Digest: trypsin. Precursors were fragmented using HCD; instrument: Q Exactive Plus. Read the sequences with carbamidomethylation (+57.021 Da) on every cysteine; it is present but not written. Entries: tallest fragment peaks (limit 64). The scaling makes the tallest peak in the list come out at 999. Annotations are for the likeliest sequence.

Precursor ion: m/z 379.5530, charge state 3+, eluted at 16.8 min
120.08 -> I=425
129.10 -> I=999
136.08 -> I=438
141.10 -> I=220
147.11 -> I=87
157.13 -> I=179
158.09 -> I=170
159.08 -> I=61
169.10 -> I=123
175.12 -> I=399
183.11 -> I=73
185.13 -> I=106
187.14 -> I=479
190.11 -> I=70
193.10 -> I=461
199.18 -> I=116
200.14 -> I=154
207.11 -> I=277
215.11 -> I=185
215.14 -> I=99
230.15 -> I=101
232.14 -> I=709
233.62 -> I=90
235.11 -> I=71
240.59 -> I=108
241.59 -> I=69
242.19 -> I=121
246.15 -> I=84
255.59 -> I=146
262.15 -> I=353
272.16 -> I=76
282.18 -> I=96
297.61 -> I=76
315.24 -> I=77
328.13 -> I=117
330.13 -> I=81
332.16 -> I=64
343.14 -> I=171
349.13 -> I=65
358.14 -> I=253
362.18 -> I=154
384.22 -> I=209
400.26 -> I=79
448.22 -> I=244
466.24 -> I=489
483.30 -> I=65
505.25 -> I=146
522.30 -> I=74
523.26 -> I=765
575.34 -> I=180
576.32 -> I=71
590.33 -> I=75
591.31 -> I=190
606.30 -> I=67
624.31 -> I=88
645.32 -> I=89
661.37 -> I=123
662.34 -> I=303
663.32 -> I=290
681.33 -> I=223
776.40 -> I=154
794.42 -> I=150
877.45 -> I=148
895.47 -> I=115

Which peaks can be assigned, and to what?
- 175.12: y1 +R
- 232.14: y2 +G
- 190.11: y3++ +F
- 466.24: y4 +S
- 233.62: y4++
- 523.26: y5 +G
- 624.31: y6 +T
- 681.33: y7 +G
- 794.42: y8 +L
- 895.47: y9 +T
- 242.19: b2 +IK
- 158.09: y1-NH3
- 215.11: y2-NH3
- 362.18: y3-NH3
- 505.25: y5-H2O
- 606.30: y6-H2O
- 663.32: y7-H2O
- 332.16: y7-H2O++
- 776.40: y8-H2O
- 877.45: y9-H2O
- 315.24: a3
- 159.08: internal GT
- 187.14: internal TL-CO
- 207.11: internal SF-CO
- 215.14: internal TL
- 230.15: internal KT
- 235.11: internal SF
- 272.16: internal TLG
- 400.26: internal KTLG
- 120.08: imm(F)

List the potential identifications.
IKTLGTGSFGR
Estimated confidence: near certain

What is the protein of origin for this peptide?
cAMP-dependent protein kinase catalytic subunit alpha (PRKACA, P17612), residues 47 to 57.